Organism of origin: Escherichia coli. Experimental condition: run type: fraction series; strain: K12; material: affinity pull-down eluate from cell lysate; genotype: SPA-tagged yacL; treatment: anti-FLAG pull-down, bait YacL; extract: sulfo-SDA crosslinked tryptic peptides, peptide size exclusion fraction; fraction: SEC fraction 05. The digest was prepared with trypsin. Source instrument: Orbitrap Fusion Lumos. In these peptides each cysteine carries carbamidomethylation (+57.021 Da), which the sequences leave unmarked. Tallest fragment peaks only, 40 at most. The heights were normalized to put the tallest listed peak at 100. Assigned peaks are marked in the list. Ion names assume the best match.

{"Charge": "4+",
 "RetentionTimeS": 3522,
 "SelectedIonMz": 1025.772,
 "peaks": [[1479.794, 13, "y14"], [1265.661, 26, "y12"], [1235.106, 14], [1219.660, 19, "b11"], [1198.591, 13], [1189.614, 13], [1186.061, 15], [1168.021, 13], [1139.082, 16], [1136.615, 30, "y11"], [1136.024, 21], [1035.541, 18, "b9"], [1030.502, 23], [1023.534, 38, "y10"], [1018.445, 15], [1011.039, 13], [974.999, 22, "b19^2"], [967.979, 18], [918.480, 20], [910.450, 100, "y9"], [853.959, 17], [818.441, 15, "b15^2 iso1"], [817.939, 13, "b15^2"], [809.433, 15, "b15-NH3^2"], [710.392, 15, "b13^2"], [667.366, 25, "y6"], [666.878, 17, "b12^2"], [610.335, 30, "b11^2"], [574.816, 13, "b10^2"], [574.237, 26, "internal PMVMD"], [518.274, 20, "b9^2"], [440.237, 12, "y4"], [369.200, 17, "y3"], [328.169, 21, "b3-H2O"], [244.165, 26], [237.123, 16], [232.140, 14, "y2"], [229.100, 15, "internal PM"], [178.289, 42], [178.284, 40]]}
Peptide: MTLGIRPEHIALSSQAEGGVPMVMDTLEILGADNLAHGR - very likely
PTMs: none
Chemical formula: C175H291N51O56S3
Bond coverage: 16 of 38
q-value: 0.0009
Protein: sn-glycerol-3-phosphate import ATP-binding protein UgpC (ugpC, P10907)
Position in protein: 276-314